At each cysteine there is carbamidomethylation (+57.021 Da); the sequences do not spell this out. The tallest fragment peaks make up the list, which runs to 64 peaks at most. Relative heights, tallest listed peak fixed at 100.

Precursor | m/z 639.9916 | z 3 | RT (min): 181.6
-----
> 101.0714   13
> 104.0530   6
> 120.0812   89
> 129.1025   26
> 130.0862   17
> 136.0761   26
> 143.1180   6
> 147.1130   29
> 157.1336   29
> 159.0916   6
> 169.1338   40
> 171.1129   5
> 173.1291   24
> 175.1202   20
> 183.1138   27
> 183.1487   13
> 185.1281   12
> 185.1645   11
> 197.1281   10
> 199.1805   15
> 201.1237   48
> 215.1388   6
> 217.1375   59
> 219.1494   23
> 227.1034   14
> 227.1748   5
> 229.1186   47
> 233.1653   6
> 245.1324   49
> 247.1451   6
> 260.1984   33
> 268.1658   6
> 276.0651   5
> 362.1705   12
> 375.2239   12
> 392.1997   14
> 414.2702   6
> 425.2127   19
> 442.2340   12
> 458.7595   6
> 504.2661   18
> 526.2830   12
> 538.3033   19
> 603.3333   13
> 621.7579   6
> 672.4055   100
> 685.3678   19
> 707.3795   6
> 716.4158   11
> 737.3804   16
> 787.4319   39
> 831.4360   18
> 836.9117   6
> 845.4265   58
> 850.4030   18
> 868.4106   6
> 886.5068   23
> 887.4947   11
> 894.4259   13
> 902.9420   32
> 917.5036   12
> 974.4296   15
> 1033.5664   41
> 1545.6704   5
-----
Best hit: LDSELRNMQDLVEDLK
Posterior probability: 0.99
Other contenders: none
Modifications: none; Matched intensity: 31%; Bond coverage: 10 of 15; Precursor neutral mass: 1916.953 Da; Order not shown by the fragments: S3-E4, L5-Q9
Peak labels: 101.07 (Q immonium), 104.05 (M immonium), 129.10 (y1-H2O), 130.09 (y1-NH3), 147.11 (y1), 201.12 (a2), 229.12 (b2), 260.20 (y2), 375.22 (y3), 504.27 (y4), 603.33 (y5), 716.42 (y6), 737.38 (y12^2), 831.44 (y7), 836.91 (y14-NH3^2), 845.43 (y14^2), 894.43 (y15-NH3^2), 902.94 (y15^2)

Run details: The origin of the sample is Homo sapiens. Conditions of this sample: material: colorectal tissue, microdissected cells (FFPE); clinical group: normal mucosa. Proteolytic enzyme: trypsin. Ions fragmented via HCD.